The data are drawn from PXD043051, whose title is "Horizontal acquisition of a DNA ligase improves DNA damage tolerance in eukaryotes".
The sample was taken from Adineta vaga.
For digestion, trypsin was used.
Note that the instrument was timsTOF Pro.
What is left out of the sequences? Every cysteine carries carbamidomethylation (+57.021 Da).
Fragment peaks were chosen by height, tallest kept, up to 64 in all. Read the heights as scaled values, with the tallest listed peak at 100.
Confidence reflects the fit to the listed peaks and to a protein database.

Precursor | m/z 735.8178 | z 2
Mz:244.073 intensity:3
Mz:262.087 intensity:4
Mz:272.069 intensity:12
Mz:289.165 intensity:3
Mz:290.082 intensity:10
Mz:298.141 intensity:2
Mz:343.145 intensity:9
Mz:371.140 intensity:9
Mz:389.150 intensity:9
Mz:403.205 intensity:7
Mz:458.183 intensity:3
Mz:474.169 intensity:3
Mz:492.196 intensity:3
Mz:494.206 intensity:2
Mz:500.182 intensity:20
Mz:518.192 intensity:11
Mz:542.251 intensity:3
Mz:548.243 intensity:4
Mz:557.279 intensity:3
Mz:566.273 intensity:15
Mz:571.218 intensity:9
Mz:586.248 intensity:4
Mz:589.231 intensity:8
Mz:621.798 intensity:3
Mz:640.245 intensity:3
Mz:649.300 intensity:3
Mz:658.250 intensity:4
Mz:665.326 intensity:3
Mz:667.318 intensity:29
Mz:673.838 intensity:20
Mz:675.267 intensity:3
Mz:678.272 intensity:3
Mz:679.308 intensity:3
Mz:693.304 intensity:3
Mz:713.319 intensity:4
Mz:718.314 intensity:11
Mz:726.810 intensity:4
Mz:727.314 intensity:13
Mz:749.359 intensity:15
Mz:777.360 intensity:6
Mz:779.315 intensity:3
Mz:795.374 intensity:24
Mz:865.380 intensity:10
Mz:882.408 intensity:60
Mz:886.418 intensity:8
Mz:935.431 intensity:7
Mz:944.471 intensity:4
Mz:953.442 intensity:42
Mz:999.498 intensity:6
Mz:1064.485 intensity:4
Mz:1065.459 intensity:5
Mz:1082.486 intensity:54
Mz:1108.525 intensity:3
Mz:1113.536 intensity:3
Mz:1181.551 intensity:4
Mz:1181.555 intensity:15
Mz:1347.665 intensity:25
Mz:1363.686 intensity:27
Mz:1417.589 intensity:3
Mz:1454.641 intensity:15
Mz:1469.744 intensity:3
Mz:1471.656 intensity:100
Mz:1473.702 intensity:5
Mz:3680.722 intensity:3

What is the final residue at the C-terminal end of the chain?
R, arginine.

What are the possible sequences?
ECVEASQTYNNR 99%

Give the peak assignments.
a2 (262.087) | b2-H2O (272.069) | y2 (289.165) | b2 (290.082) | b3-H2O (371.140) | b3 (389.150) | y3 (403.205) | b4-H2O (500.182) | b4 (518.192) | y4 (566.273) | b5-H2O (571.218) | b5 (589.231) | y5-H2O (649.300) | b6-H2O (658.250) | y5 (667.318) | precursor-H2O(2+) (726.810) | precursor-NH3(2+) (727.314) | y6-H2O (777.360) | y6 (795.374) | y7-NH3 (865.380) | y7 (882.408) | y8-H2O (935.431) | y8 (953.442) | y9-H2O (1064.485) | y9-NH3 (1065.459) | y9 (1082.486) | y10 (1181.555)